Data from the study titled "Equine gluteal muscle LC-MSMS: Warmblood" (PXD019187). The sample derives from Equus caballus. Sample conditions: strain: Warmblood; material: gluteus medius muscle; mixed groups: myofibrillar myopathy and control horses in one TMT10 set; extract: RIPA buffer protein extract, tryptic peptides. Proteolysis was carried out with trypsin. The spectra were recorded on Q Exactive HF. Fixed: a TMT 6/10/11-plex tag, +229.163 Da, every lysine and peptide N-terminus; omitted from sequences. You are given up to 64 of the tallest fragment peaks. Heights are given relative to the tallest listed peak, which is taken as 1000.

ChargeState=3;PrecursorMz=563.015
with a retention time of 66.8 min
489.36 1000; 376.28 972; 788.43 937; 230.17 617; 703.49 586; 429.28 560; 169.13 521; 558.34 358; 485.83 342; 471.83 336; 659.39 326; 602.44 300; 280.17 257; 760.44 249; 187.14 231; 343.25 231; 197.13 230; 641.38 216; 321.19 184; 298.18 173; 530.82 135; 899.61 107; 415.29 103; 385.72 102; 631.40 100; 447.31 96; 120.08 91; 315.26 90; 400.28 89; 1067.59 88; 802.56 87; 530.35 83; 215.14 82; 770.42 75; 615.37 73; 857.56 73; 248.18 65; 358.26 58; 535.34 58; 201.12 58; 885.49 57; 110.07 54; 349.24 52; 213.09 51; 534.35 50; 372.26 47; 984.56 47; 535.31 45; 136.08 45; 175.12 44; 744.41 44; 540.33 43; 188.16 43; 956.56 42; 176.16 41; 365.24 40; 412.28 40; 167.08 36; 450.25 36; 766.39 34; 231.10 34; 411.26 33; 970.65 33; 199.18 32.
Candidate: LSQTEPVTLIK
Confidence: high, 99%
Modifications: only the fixed ones
Calculated monoisotopic mass: 1686.0333 Da
Cleavages seen: 9 of 10
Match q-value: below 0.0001
Protein match: Titin (TTN, A0A5F5PKC5)
Taxon: Equus caballus
Measured neutral mass: 1686.023 Da
Residues whose order the peaks leave open: S2-Q3
Ions assigned:
489.36 1000 [y2]; 376.28 972 [y1]; 788.43 937 [b5]; 230.17 617 [intact tag]; 703.49 586 [y4]; 429.28 560 [unknown]; 169.13 521 [internal PV-CO]; 558.34 358 [b3]; 485.83 342 [unknown]; 471.83 336 [unknown]; 659.39 326 [b4]; 602.44 300 [y3]; 280.17 257 [internal PVT-H2O]; 760.44 249 [a5]; 187.14 231 [internal TL-CO]; 343.25 231 [b1]; 197.13 230 [internal PV]; 641.38 216 [b4-H2O]; 321.19 184 [unknown]; 298.18 173 [internal PVT]; 530.82 135 [unknown]; 899.61 107 [y6]; 415.29 103 [unknown]; 385.72 102 [unknown]; 631.40 100 [a4]; 447.31 96 [unknown]; 120.08 91 [unknown]; 315.26 90 [a1]; 400.28 89 [unknown]; 1067.59 88 [b8-H2O]; 802.56 87 [y5]; 530.35 83 [a3]; 215.14 82 [internal TL]; 770.42 75 [b5-H2O]; 615.37 73 [unknown]; 857.56 73 [unknown]; 248.18 65 [unknown]; 358.26 58 [y1-H2O]; 535.34 58 [unknown]; 201.12 58 [internal VT]; 885.49 57 [b6]; 110.07 54 [unknown]; 349.24 52 [unknown]; 213.09 51 [internal TE-H2O]; 534.35 50 [unknown]; 372.26 47 [unknown]; 984.56 47 [b7]; 535.31 45 [unknown]; 136.08 45 [unknown]; 175.12 44 [unknown]; 744.41 44 [unknown]; 540.33 43 [b3-H2O]; 188.16 43 [unknown]; 956.56 42 [a7]; 176.16 41 [unknown]; 365.24 40 [unknown]; 412.28 40 [b2-H2O]; 167.08 36 [unknown]; 450.25 36 [unknown]; 766.39 34 [unknown]; 231.10 34 [internal TE]; 411.26 33 [internal PVTL]; 970.65 33 [unknown]; 199.18 32 [unknown].